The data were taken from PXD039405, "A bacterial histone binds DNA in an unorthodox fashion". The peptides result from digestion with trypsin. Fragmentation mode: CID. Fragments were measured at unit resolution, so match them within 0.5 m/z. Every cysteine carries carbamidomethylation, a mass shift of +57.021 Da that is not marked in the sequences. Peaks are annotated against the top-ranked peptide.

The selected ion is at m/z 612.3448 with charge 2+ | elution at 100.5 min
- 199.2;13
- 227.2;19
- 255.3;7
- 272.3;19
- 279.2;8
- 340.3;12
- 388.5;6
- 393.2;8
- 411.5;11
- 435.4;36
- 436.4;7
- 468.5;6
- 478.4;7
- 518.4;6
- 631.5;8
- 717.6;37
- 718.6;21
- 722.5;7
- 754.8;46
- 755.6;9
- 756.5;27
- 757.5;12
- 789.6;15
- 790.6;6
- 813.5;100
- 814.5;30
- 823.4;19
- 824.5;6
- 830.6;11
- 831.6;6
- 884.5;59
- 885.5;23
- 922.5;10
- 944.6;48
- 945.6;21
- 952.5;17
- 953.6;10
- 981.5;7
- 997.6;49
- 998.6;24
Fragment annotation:
199.2	a2
227.2	b2
255.3	y2-NH3
272.3	y2
340.3	b3
411.5	b4
435.4	y3
436.4	y3 isotope
468.5	b5
631.5	b6
718.6	b7
756.5	y6
757.5	y6 isotope
789.6	b8
790.6	b8 isotope
813.5	y7
814.5	y7 isotope
884.5	y8
885.5	y8 isotope
952.5	b9
953.6	b9 isotope
997.6	y9
998.6	y9 isotope
ID: LIIAGYSAYPR (confidence 99%)
Modifications: none
Theoretical neutral mass: 1222.6710 Da
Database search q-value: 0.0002
Protein: Serine hydroxymethyltransferase (glyA, Q6MLK1)
Residues the ladder does not order: P10-R11